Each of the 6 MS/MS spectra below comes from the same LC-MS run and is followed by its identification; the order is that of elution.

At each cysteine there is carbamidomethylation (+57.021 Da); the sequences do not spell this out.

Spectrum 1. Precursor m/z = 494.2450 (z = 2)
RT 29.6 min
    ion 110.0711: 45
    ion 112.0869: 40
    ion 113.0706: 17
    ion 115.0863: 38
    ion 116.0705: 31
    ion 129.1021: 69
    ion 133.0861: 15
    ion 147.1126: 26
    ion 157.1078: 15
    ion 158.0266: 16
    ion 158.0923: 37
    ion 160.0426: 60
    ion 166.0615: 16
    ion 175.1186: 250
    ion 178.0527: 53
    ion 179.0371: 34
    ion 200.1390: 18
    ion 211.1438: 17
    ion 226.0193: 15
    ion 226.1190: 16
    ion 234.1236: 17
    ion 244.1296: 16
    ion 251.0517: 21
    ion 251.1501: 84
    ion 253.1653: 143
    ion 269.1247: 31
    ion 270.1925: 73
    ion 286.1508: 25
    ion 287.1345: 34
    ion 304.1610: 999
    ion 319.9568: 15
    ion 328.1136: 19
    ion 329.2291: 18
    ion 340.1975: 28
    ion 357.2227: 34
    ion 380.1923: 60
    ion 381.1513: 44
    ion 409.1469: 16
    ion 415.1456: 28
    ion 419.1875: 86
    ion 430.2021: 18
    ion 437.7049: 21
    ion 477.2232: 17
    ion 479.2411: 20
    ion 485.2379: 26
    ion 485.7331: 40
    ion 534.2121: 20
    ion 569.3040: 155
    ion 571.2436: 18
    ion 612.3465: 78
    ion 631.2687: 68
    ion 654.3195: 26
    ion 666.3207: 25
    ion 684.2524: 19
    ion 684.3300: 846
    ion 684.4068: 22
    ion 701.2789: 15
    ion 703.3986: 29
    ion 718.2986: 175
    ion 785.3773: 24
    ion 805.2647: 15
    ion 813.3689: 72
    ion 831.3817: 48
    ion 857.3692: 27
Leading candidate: LRSPDDER, 99%
Formula: C39H66N14O16
Cleavages seen: 7 of 7
Precursor neutral mass: 986.475 Da
Peak labels:
    ion 110.0711: 45 <n/a>
    ion 112.0869: 40 <imm. R-NH3>
    ion 113.0706: 17 <n/a>
    ion 115.0863: 38 <n/a>
    ion 116.0705: 31 <n/a>
    ion 129.1021: 69 <n/a>
    ion 133.0861: 15 <n/a>
    ion 147.1126: 26 <n/a>
    ion 157.1078: 15 <y1-H2O>
    ion 158.0266: 16 <n/a>
    ion 158.0923: 37 <y1-NH3>
    ion 160.0426: 60 <n/a>
    ion 166.0615: 16 <n/a>
    ion 175.1186: 250 <y1>
    ion 178.0527: 53 <n/a>
    ion 179.0371: 34 <n/a>
    ion 200.1390: 18 <n/a>
    ion 211.1438: 17 <n/a>
    ion 226.0193: 15 <n/a>
    ion 226.1190: 16 <n/a>
    ion 234.1236: 17 <n/a>
    ion 244.1296: 16 <n/a>
    ion 251.0517: 21 <n/a>
    ion 251.1501: 84 <n/a>
    ion 253.1653: 143 <b2-NH3>
    ion 269.1247: 31 <n/a>
    ion 270.1925: 73 <b2>
    ion 286.1508: 25 <y2-H2O>
    ion 287.1345: 34 <y2-NH3>
    ion 304.1610: 999 <y2>
    ion 319.9568: 15 <n/a>
    ion 328.1136: 19 <int. PDD>
    ion 329.2291: 18 <a3>
    ion 340.1975: 28 <b3-NH3>
    ion 357.2227: 34 <b3>
    ion 380.1923: 60 <n/a>
    ion 381.1513: 44 <n/a>
    ion 409.1469: 16 <n/a>
    ion 415.1456: 28 <int. SPDD>
    ion 419.1875: 86 <y3>
    ion 430.2021: 18 <n/a>
    ion 437.7049: 21 <y7^2>
    ion 477.2232: 17 <n/a>
    ion 479.2411: 20 <n/a>
    ion 485.2379: 26 <p-H2O^2>
    ion 485.7331: 40 <p-NH3^2>
    ion 534.2121: 20 <y4>
    ion 569.3040: 155 <b5>
    ion 571.2436: 18 <n/a>
    ion 612.3465: 78 <n/a>
    ion 631.2687: 68 <y5>
    ion 654.3195: 26 <n/a>
    ion 666.3207: 25 <b6-H2O>
    ion 684.2524: 19 <n/a>
    ion 684.3300: 846 <b6>
    ion 684.4068: 22 <n/a>
    ion 701.2789: 15 <y6-NH3>
    ion 703.3986: 29 <n/a>
    ion 718.2986: 175 <y6>
    ion 785.3773: 24 <a7>
    ion 805.2647: 15 <n/a>
    ion 813.3689: 72 <b7>
    ion 831.3817: 48 <n/a>
    ion 857.3692: 27 <y7-NH3>

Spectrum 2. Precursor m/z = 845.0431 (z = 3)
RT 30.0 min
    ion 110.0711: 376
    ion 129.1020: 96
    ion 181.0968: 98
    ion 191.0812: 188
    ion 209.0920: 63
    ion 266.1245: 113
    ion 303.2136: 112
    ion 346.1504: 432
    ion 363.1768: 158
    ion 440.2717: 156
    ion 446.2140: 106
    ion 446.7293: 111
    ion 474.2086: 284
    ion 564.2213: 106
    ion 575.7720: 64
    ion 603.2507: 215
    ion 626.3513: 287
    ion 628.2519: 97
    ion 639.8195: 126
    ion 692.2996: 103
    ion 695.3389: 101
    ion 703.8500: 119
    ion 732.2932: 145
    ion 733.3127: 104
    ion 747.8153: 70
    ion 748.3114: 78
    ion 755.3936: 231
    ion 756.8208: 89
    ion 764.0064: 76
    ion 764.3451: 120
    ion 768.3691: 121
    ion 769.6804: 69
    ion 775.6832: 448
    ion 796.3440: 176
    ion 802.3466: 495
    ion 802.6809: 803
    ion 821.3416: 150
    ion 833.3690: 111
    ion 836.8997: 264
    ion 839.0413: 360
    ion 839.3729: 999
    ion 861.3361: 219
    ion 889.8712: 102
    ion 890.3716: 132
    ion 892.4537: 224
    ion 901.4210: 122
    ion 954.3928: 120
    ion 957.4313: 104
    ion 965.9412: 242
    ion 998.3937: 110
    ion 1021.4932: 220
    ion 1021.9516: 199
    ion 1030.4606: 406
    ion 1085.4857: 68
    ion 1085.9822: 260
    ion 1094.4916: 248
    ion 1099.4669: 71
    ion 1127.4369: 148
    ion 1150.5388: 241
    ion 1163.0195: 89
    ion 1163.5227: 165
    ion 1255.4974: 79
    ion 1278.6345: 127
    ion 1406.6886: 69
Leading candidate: [-17.0265]-QPHQEEEHEQKEEHEWHRK, 99%
Formula: C108H153N35O37
Cleavages seen: 16 of 18
Precursor neutral mass: 2532.107 Da
Peak labels:
    ion 110.0711: 376 <imm. H>
    ion 129.1020: 96 <y1-H2O>
    ion 181.0968: 98 <a2>
    ion 191.0812: 188 <b2-H2O>
    ion 209.0920: 63 <b2>
    ion 266.1245: 113 <int. HQ>
    ion 303.2136: 112 <y2>
    ion 346.1504: 432 <b3>
    ion 363.1768: 158 <int. PHQ>
    ion 440.2717: 156 <y3>
    ion 446.2140: 106 <a4>
    ion 446.7293: 111 <y6^2>
    ion 474.2086: 284 <b4>
    ion 564.2213: 106 <b9^2>
    ion 575.7720: 64 <y8^2>
    ion 603.2507: 215 <b5>
    ion 626.3513: 287 <y4>
    ion 628.2519: 97 <b10^2>
    ion 639.8195: 126 <y9^2>
    ion 692.2996: 103 <b11^2>
    ion 695.3389: 101 <y10-NH3^2>
    ion 703.8500: 119 <y10^2>
    ion 732.2932: 145 <b6>
    ion 733.3127: 104 <n/a>
    ion 747.8153: 70 <b12-H2O^2>
    ion 748.3114: 78 <b12-NH3^2>
    ion 755.3936: 231 <y5>
    ion 756.8208: 89 <b12^2>
    ion 764.0064: 76 <n/a>
    ion 764.3451: 120 <n/a>
    ion 768.3691: 121 <y11^2>
    ion 769.6804: 69 <n/a>
    ion 775.6832: 448 <y17^3>
    ion 796.3440: 176 <n/a>
    ion 802.3466: 495 <n/a>
    ion 802.6809: 803 <n/a>
    ion 821.3416: 150 <b13^2>
    ion 833.3690: 111 <n/a>
    ion 836.8997: 264 <y12^2>
    ion 839.0413: 360 <p-H2O^3>
    ion 839.3729: 999 <p-NH3^3>
    ion 861.3361: 219 <b7>
    ion 889.8712: 102 <b14^2>
    ion 890.3716: 132 <b14^2 iso1>
    ion 892.4537: 224 <y6>
    ion 901.4210: 122 <y13^2>
    ion 954.3928: 120 <b15^2>
    ion 957.4313: 104 <y14-NH3^2>
    ion 965.9412: 242 <y14^2>
    ion 998.3937: 110 <b8>
    ion 1021.4932: 220 <y7>
    ion 1021.9516: 199 <y15-NH3^2>
    ion 1030.4606: 406 <y15^2>
    ion 1085.4857: 68 <y16-H2O^2>
    ion 1085.9822: 260 <y16-NH3^2>
    ion 1094.4916: 248 <y16^2>
    ion 1099.4669: 71 <n/a>
    ion 1127.4369: 148 <b9>
    ion 1150.5388: 241 <y8>
    ion 1163.0195: 89 <y17^2>
    ion 1163.5227: 165 <y17^2 iso1>
    ion 1255.4974: 79 <b10>
    ion 1278.6345: 127 <y9>
    ion 1406.6886: 69 <y10>

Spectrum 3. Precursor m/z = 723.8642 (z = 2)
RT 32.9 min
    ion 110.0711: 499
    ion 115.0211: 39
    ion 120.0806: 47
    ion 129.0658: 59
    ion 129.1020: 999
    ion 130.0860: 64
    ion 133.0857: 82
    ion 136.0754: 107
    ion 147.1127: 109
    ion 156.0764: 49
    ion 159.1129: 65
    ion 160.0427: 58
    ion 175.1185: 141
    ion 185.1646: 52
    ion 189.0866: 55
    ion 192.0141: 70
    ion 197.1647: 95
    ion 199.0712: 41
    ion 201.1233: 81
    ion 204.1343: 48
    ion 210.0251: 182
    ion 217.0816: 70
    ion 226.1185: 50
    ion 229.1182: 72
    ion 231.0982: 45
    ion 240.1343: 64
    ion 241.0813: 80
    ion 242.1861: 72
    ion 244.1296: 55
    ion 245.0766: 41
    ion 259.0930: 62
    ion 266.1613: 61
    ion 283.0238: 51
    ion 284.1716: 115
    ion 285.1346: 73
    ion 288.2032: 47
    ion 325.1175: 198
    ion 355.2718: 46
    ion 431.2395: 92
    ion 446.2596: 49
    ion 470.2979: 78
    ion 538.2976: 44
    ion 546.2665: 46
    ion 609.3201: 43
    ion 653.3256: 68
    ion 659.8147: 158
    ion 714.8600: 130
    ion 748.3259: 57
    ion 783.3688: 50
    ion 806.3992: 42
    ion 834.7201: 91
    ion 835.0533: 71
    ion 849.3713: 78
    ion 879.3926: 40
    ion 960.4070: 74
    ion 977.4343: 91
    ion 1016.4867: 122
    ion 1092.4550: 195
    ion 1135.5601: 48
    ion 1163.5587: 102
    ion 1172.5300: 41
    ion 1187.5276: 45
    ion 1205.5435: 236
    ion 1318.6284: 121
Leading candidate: KLLDQTSDDFHK, 99%
Formula: C63H99N17O22
Cleavages seen: 10 of 11
Precursor neutral mass: 1445.714 Da
Peak labels:
    ion 110.0711: 499 <imm. H>
    ion 115.0211: 39 <n/a>
    ion 120.0806: 47 <imm. F>
    ion 129.0658: 59 <n/a>
    ion 129.1020: 999 <y1-H2O>
    ion 130.0860: 64 <y1-NH3>
    ion 133.0857: 82 <n/a>
    ion 136.0754: 107 <n/a>
    ion 147.1127: 109 <y1>
    ion 156.0764: 49 <n/a>
    ion 159.1129: 65 <n/a>
    ion 160.0427: 58 <n/a>
    ion 175.1185: 141 <n/a>
    ion 185.1646: 52 <n/a>
    ion 189.0866: 55 <int. TS>
    ion 192.0141: 70 <n/a>
    ion 197.1647: 95 <n/a>
    ion 199.0712: 41 <n/a>
    ion 201.1233: 81 <int. LD-CO>
    ion 204.1343: 48 <n/a>
    ion 210.0251: 182 <n/a>
    ion 217.0816: 70 <n/a>
    ion 226.1185: 50 <n/a>
    ion 229.1182: 72 <int. LD>
    ion 231.0982: 45 <n/a>
    ion 240.1343: 64 <n/a>
    ion 241.0813: 80 <n/a>
    ion 242.1861: 72 <b2>
    ion 244.1296: 55 <n/a>
    ion 245.0766: 41 <n/a>
    ion 259.0930: 62 <n/a>
    ion 266.1613: 61 <y2-H2O>
    ion 283.0238: 51 <n/a>
    ion 284.1716: 115 <y2>
    ion 285.1346: 73 <int. FH>
    ion 288.2032: 47 <n/a>
    ion 325.1175: 198 <n/a>
    ion 355.2718: 46 <b3>
    ion 431.2395: 92 <y3>
    ion 446.2596: 49 <n/a>
    ion 470.2979: 78 <b4>
    ion 538.2976: 44 <n/a>
    ion 546.2665: 46 <y4>
    ion 609.3201: 43 <n/a>
    ion 653.3256: 68 <n/a>
    ion 659.8147: 158 <y11^2>
    ion 714.8600: 130 <p-H2O^2>
    ion 748.3259: 57 <y6>
    ion 783.3688: 50 <n/a>
    ion 806.3992: 42 <n/a>
    ion 834.7201: 91 <n/a>
    ion 835.0533: 71 <n/a>
    ion 849.3713: 78 <y7>
    ion 879.3926: 40 <n/a>
    ion 960.4070: 74 <y8-NH3>
    ion 977.4343: 91 <y8>
    ion 1016.4867: 122 <b9>
    ion 1092.4550: 195 <y9>
    ion 1135.5601: 48 <a10>
    ion 1163.5587: 102 <b10>
    ion 1172.5300: 41 <n/a>
    ion 1187.5276: 45 <y10-H2O>
    ion 1205.5435: 236 <y10>
    ion 1318.6284: 121 <y11>

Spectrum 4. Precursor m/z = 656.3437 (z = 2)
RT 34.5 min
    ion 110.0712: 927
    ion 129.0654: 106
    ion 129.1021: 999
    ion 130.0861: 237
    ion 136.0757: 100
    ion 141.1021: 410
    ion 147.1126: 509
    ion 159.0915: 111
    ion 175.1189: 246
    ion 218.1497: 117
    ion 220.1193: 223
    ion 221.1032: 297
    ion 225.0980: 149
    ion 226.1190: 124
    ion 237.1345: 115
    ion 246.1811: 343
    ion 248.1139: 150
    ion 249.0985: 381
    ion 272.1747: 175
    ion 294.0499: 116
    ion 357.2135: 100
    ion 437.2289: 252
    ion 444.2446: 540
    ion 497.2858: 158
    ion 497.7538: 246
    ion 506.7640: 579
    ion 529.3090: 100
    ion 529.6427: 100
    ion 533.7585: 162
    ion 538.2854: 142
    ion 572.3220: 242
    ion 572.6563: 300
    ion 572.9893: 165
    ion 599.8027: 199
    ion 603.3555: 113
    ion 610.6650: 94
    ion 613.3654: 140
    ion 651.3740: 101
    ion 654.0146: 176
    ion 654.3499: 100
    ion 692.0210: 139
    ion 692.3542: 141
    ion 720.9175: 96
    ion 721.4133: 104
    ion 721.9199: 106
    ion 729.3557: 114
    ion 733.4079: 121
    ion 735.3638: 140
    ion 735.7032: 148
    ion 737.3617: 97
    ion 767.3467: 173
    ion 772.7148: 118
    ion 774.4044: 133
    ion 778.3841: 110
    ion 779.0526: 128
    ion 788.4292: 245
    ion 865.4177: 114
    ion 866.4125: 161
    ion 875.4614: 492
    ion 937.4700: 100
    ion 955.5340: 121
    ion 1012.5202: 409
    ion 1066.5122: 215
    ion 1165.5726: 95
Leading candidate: LWHSHLYEVK, 99%
Formula: C63H90N16O15
Cleavages seen: 9 of 9
Precursor neutral mass: 1310.673 Da
Peak labels:
    ion 110.0712: 927 <imm. H>
    ion 129.0654: 106 <n/a>
    ion 129.1021: 999 <y1-H2O>
    ion 130.0861: 237 <y1-NH3>
    ion 136.0757: 100 <imm. Y>
    ion 141.1021: 410 <n/a>
    ion 147.1126: 509 <y1>
    ion 159.0915: 111 <imm. W>
    ion 175.1189: 246 <n/a>
    ion 218.1497: 117 <n/a>
    ion 220.1193: 223 <n/a>
    ion 221.1032: 297 <n/a>
    ion 225.0980: 149 <int. HS>
    ion 226.1190: 124 <n/a>
    ion 237.1345: 115 <n/a>
    ion 246.1811: 343 <y2>
    ion 248.1139: 150 <n/a>
    ion 249.0985: 381 <n/a>
    ion 272.1747: 175 <a2>
    ion 294.0499: 116 <n/a>
    ion 357.2135: 100 <y3-H2O>
    ion 437.2289: 252 <b3>
    ion 444.2446: 540 <n/a>
    ion 497.2858: 158 <n/a>
    ion 497.7538: 246 <y8-H2O^2>
    ion 506.7640: 579 <y8^2>
    ion 529.3090: 100 <n/a>
    ion 529.6427: 100 <n/a>
    ion 533.7585: 162 <b8^2>
    ion 538.2854: 142 <y4>
    ion 572.3220: 242 <n/a>
    ion 572.6563: 300 <n/a>
    ion 572.9893: 165 <n/a>
    ion 599.8027: 199 <y9^2>
    ion 603.3555: 113 <n/a>
    ion 610.6650: 94 <n/a>
    ion 613.3654: 140 <n/a>
    ion 651.3740: 101 <y5>
    ion 654.0146: 176 <n/a>
    ion 654.3499: 100 <n/a>
    ion 692.0210: 139 <n/a>
    ion 692.3542: 141 <n/a>
    ion 720.9175: 96 <n/a>
    ion 721.4133: 104 <n/a>
    ion 721.9199: 106 <n/a>
    ion 729.3557: 114 <n/a>
    ion 733.4079: 121 <n/a>
    ion 735.3638: 140 <n/a>
    ion 735.7032: 148 <n/a>
    ion 737.3617: 97 <n/a>
    ion 767.3467: 173 <n/a>
    ion 772.7148: 118 <n/a>
    ion 774.4044: 133 <b6>
    ion 778.3841: 110 <n/a>
    ion 779.0526: 128 <n/a>
    ion 788.4292: 245 <y6>
    ion 865.4177: 114 <n/a>
    ion 866.4125: 161 <n/a>
    ion 875.4614: 492 <y7>
    ion 937.4700: 100 <b7>
    ion 955.5340: 121 <n/a>
    ion 1012.5202: 409 <y8>
    ion 1066.5122: 215 <b8>
    ion 1165.5726: 95 <b9>

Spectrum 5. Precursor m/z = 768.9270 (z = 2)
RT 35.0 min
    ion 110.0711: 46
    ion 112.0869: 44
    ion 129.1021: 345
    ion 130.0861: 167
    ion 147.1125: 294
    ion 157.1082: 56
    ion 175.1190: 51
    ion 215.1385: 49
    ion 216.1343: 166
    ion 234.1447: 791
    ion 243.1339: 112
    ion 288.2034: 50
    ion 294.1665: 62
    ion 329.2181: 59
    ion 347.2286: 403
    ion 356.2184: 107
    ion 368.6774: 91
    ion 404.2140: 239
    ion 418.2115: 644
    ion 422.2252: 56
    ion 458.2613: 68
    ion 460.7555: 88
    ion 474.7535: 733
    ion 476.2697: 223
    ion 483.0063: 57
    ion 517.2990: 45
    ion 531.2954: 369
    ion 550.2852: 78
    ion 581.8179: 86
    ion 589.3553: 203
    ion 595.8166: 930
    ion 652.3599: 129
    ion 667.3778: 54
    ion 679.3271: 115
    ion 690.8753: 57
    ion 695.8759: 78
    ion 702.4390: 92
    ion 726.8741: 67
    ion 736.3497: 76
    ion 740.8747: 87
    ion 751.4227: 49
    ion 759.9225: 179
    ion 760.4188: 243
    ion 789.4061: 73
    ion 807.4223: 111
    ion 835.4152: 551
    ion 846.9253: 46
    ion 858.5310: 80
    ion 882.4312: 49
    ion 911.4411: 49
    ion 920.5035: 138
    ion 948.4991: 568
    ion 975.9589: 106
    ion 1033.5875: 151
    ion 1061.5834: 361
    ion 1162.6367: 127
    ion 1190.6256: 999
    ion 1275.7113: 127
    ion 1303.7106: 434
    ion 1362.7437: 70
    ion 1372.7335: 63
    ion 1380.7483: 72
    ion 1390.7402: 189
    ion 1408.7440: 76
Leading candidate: RHQQEGVILELSK, 99%
Formula: C66H113N21O21
Cleavages seen: 12 of 12
Protein: Cupin type-1 domain-containing protein (GLYMA_10G246500, A0A0R0HYM3)
Protein positions: 361-373
Precursor neutral mass: 1535.839 Da
Peak labels:
    ion 110.0711: 46 <imm. H>
    ion 112.0869: 44 <imm. R-NH3>
    ion 129.1021: 345 <y1-H2O>
    ion 130.0861: 167 <y1-NH3>
    ion 147.1125: 294 <y1>
    ion 157.1082: 56 <n/a>
    ion 175.1190: 51 <n/a>
    ion 215.1385: 49 <int. LE-CO>
    ion 216.1343: 166 <y2-H2O>
    ion 234.1447: 791 <y2>
    ion 243.1339: 112 <int. LE>
    ion 288.2034: 50 <n/a>
    ion 294.1665: 62 <b2>
    ion 329.2181: 59 <y3-H2O>
    ion 347.2286: 403 <y3>
    ion 356.2184: 107 <int. ILE>
    ion 368.6774: 91 <b6^2>
    ion 404.2140: 239 <b3-H2O>
    ion 418.2115: 644 <b7^2>
    ion 422.2252: 56 <b3>
    ion 458.2613: 68 <y4-H2O>
    ion 460.7555: 88 <n/a>
    ion 474.7535: 733 <b8^2>
    ion 476.2697: 223 <y4>
    ion 483.0063: 57 <n/a>
    ion 517.2990: 45 <n/a>
    ion 531.2954: 369 <b9^2>
    ion 550.2852: 78 <b4>
    ion 581.8179: 86 <n/a>
    ion 589.3553: 203 <y5>
    ion 595.8166: 930 <b10^2>
    ion 652.3599: 129 <b11^2>
    ion 667.3778: 54 <n/a>
    ion 679.3271: 115 <b5>
    ion 690.8753: 57 <y12^2>
    ion 695.8759: 78 <b12^2>
    ion 702.4390: 92 <y6>
    ion 726.8741: 67 <n/a>
    ion 736.3497: 76 <b6>
    ion 740.8747: 87 <n/a>
    ion 751.4227: 49 <n/a>
    ion 759.9225: 179 <p-H2O^2>
    ion 760.4188: 243 <p-NH3^2>
    ion 789.4061: 73 <n/a>
    ion 807.4223: 111 <a7>
    ion 835.4152: 551 <b7>
    ion 846.9253: 46 <n/a>
    ion 858.5310: 80 <y8>
    ion 882.4312: 49 <n/a>
    ion 911.4411: 49 <n/a>
    ion 920.5035: 138 <a8>
    ion 948.4991: 568 <b8>
    ion 975.9589: 106 <n/a>
    ion 1033.5875: 151 <a9>
    ion 1061.5834: 361 <b9>
    ion 1162.6367: 127 <a10>
    ion 1190.6256: 999 <b10>
    ion 1275.7113: 127 <a11>
    ion 1303.7106: 434 <b11>
    ion 1362.7437: 70 <y12-H2O>
    ion 1372.7335: 63 <b12-H2O>
    ion 1380.7483: 72 <y12>
    ion 1390.7402: 189 <b12>
    ion 1408.7440: 76 <n/a>

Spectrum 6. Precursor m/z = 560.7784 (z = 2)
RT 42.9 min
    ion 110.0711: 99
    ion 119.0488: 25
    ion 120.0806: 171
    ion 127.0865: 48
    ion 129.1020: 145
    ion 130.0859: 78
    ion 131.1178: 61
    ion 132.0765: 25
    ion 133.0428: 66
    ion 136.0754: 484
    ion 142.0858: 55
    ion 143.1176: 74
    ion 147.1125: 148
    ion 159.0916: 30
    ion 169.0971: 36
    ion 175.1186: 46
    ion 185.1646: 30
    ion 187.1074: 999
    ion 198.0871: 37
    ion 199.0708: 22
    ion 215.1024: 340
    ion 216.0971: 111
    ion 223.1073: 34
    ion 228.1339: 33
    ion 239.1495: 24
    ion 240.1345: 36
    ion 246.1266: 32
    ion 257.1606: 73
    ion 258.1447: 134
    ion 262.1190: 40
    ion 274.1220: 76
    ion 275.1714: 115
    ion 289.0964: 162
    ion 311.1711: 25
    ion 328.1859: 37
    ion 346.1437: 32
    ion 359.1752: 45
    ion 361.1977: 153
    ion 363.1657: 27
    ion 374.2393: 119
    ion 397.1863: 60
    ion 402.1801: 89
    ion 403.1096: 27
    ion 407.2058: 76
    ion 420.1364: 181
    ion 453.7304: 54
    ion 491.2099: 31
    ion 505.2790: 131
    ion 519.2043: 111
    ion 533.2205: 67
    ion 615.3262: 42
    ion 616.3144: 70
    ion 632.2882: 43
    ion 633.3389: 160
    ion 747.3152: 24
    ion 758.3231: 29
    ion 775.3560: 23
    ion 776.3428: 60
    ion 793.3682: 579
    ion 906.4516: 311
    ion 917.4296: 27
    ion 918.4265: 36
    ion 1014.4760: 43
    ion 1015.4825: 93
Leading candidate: DVICQMVQK, 99%
Formula: C46H81N13O15S2
Cleavages seen: 7 of 8
Precursor neutral mass: 1119.542 Da
Peak labels:
    ion 110.0711: 99 <n/a>
    ion 119.0488: 25 <n/a>
    ion 120.0806: 171 <n/a>
    ion 127.0865: 48 <n/a>
    ion 129.1020: 145 <y1-H2O>
    ion 130.0859: 78 <y1-NH3>
    ion 131.1178: 61 <n/a>
    ion 132.0765: 25 <n/a>
    ion 133.0428: 66 <imm. C(cam)>
    ion 136.0754: 484 <n/a>
    ion 142.0858: 55 <n/a>
    ion 143.1176: 74 <n/a>
    ion 147.1125: 148 <y1>
    ion 159.0916: 30 <n/a>
    ion 169.0971: 36 <n/a>
    ion 175.1186: 46 <n/a>
    ion 185.1646: 30 <n/a>
    ion 187.1074: 999 <a2>
    ion 198.0871: 37 <n/a>
    ion 199.0708: 22 <n/a>
    ion 215.1024: 340 <b2>
    ion 216.0971: 111 <n/a>
    ion 223.1073: 34 <n/a>
    ion 228.1339: 33 <int. VQ>
    ion 239.1495: 24 <n/a>
    ion 240.1345: 36 <n/a>
    ion 246.1266: 32 <int. IC-CO>
    ion 257.1606: 73 <y2-H2O>
    ion 258.1447: 134 <y2-NH3>
    ion 262.1190: 40 <n/a>
    ion 274.1220: 76 <int. IC>
    ion 275.1714: 115 <y2>
    ion 289.0964: 162 <int. CQ>
    ion 311.1711: 25 <n/a>
    ion 328.1859: 37 <b3>
    ion 346.1437: 32 <n/a>
    ion 359.1752: 45 <int. QMV>
    ion 361.1977: 153 <n/a>
    ion 363.1657: 27 <n/a>
    ion 374.2393: 119 <y3>
    ion 397.1863: 60 <y6^2>
    ion 402.1801: 89 <int. ICQ>
    ion 403.1096: 27 <n/a>
    ion 407.2058: 76 <n/a>
    ion 420.1364: 181 <int. CQM>
    ion 453.7304: 54 <y7^2>
    ion 491.2099: 31 <n/a>
    ion 505.2790: 131 <y4>
    ion 519.2043: 111 <int. CQMV>
    ion 533.2205: 67 <int. ICQM>
    ion 615.3262: 42 <n/a>
    ion 616.3144: 70 <y5-NH3>
    ion 632.2882: 43 <n/a>
    ion 633.3389: 160 <y5>
    ion 747.3152: 24 <b6>
    ion 758.3231: 29 <n/a>
    ion 775.3560: 23 <n/a>
    ion 776.3428: 60 <y6-NH3>
    ion 793.3682: 579 <y6>
    ion 906.4516: 311 <y7>
    ion 917.4296: 27 <n/a>
    ion 918.4265: 36 <n/a>
    ion 1014.4760: 43 <n/a>
    ion 1015.4825: 93 <n/a>

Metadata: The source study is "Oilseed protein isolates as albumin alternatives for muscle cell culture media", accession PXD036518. The study tests bulk oilseed protein isolates from rapeseed, cottonseed and soybean as cheap replacements for recombinant albumin in serum-free media for bovine muscle stem cells. The isolates were characterized by shotgun proteomics to relate their protein composition to their function in culture. Sample conditions: organism: Glycine max; material: soybean protein isolate; extract: alkaline extraction, acid precipitation, soluble at pH 7.2, ultrafiltration 3 kDa. Digested with trypsin. The fragmentation method was HCD, and the measurements were made on Orbitrap Exploris 480.